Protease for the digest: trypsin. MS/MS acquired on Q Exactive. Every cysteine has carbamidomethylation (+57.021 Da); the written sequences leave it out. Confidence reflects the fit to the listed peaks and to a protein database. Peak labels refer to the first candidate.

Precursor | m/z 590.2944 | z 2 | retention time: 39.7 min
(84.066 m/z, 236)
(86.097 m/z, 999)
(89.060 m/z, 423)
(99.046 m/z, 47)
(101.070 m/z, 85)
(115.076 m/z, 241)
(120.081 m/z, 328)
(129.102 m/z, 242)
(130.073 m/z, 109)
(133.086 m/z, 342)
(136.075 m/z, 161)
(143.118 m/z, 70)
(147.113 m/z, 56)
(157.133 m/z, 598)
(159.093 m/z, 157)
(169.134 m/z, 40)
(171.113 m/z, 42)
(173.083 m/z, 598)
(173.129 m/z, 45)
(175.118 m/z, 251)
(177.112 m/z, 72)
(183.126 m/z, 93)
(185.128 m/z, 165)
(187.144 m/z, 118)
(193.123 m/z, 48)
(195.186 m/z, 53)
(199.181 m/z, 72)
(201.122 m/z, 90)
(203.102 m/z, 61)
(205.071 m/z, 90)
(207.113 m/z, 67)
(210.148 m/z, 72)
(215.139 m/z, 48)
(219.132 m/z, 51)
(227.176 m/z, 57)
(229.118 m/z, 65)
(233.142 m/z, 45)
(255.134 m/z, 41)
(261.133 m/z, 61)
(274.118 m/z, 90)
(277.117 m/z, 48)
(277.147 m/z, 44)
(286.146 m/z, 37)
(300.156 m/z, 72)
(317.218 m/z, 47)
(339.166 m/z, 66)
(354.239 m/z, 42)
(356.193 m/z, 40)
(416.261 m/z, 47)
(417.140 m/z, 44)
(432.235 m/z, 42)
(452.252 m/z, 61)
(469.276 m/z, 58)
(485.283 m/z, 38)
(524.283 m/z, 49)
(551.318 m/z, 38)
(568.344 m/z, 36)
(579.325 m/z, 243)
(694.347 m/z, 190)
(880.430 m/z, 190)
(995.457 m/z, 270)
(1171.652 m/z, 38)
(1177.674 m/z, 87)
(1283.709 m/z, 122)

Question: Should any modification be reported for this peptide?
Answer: No modification to report.

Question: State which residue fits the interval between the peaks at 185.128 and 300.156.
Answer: Taking the difference yields 115.028, in agreement with aspartate (D), residue mass 115.027.

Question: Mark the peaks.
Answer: y1 +R 175.118 | y3 +LQ 416.261 | y4 +Y 579.325 | y5 +D 694.347 | y6 +W 880.430 | y7 +D 995.457 | b2 +AI 185.128 | b3 +D 300.156 | y5-NH3 2+ 339.166 | a2 157.133 | internal-ID-CO 201.122 | internal-ID 229.118 | internal-DWD 417.140 | Imm-L/I 86.097 | Imm-Q 101.070 | Imm-Y 136.075 | Imm-W 159.093

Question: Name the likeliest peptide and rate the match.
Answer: AIDWDYLQR
Conf.: high, 99%

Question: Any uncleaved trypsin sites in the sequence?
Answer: No.

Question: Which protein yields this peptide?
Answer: Uncharacterized protein (LOC112273421, A9T1X0, Physcomitrium patens), residues 18 to 26.